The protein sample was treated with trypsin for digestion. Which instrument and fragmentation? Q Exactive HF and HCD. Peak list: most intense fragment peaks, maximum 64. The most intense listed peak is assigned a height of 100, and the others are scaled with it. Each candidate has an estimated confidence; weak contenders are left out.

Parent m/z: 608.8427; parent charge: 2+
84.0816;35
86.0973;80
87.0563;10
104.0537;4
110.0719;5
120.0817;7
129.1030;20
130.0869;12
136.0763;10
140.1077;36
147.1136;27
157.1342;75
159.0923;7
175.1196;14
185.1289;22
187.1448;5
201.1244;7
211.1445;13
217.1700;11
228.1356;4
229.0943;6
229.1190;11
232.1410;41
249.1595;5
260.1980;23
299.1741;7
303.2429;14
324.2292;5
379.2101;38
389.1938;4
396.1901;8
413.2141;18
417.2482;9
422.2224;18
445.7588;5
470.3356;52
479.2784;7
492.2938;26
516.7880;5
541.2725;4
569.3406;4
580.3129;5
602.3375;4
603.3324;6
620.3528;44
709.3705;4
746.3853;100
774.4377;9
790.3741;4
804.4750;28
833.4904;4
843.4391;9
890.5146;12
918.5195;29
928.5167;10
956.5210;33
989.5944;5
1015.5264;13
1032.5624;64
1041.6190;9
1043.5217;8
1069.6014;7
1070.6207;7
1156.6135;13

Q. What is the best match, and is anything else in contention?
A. AINNK(+56.03)QLFGR, fairly high

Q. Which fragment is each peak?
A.
175.1196	y1
232.1410	y2
379.2101	y3
492.2938	y4
620.3528	y5
804.4750	y6
918.5195	y7
1032.5624	y8
516.7880	y8++
185.1289	b2
299.1741	b3
413.2141	b4
603.3324	y5-NH3
1015.5264	y8-NH3
396.1901	b4-NH3
580.3129	b5-NH3
157.1342	a2
228.1356	int. IN
229.0943	int. NN
541.2725	int. NNK(+56.03)Q
86.0973	imm. L/I
87.0563	imm. N
120.0817	imm. F

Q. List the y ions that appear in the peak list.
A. y1, y2, y3, y4, y5, y6, y7 and y8.

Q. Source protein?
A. Zinc finger CCHC-type and RNA-binding motif-containing protein 1 (ZCRB1, Q8TBF4), residues 70 to 79.

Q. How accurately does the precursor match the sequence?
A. m/z (calc) = 608.8435; error = -1.3 ppm.